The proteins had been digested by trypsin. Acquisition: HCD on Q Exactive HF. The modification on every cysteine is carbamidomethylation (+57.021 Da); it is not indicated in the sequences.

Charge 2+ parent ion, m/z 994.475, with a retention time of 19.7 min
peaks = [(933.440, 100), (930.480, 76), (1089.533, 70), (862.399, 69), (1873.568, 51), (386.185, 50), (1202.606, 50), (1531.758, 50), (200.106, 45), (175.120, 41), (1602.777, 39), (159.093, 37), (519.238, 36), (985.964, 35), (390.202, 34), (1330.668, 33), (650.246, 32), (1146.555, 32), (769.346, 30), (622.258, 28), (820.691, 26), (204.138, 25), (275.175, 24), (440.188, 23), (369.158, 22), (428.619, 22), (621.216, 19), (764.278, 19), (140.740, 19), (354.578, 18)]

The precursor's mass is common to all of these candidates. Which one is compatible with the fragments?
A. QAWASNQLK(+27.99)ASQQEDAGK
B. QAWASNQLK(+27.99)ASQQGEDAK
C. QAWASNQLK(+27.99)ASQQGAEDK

A

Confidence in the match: probable
Labelled peaks: 933.44 (y9), 1089.53 (y10), 862.40 (y8), 386.19 (b3), 1202.61 (y11), 1531.76 (y14), 200.11 (b2), 1602.78 (y15), 159.09 (Imm-W), 519.24 (y5), 985.96 (precursor-NH3++), 390.20 (y4), 1330.67 (y12), 769.35 (b7-NH3), 204.14 (y2), 275.18 (y3), 440.19 (b4-NH3), 369.16 (b3-NH3)